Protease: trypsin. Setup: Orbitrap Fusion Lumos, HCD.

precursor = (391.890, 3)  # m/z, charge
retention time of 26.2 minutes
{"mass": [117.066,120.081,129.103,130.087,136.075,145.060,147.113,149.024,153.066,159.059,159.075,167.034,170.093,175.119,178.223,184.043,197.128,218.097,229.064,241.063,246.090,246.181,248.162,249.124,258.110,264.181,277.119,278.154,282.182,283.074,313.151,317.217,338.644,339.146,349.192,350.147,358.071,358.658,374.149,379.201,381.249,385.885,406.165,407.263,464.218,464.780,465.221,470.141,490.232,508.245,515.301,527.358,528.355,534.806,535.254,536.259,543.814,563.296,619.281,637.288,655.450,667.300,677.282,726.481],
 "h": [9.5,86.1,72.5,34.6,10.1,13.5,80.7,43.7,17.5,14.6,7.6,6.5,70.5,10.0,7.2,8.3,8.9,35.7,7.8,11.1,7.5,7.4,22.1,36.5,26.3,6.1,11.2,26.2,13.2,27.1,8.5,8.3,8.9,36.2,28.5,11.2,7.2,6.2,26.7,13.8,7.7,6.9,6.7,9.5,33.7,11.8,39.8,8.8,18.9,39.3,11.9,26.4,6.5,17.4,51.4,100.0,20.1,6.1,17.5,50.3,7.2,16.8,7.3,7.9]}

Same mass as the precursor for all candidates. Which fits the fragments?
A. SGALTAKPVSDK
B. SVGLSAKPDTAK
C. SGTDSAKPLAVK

C = SGTDSAKPLAVK.

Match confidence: firm
Ion assignments:
a2+: 117.066
y1-H2O+: 129.103
y1-NH3+: 130.087
b2+: 145.060
y1+: 147.113
y2+: 246.181
y5++: 264.181
y3+: 317.217
parent-H2O+++: 385.885
y8++: 407.263
y9++: 464.780
y10++: 515.301
y5+: 527.358
y11-H2O++: 534.806
y11++: 543.814
y6+: 655.450
y7+: 726.481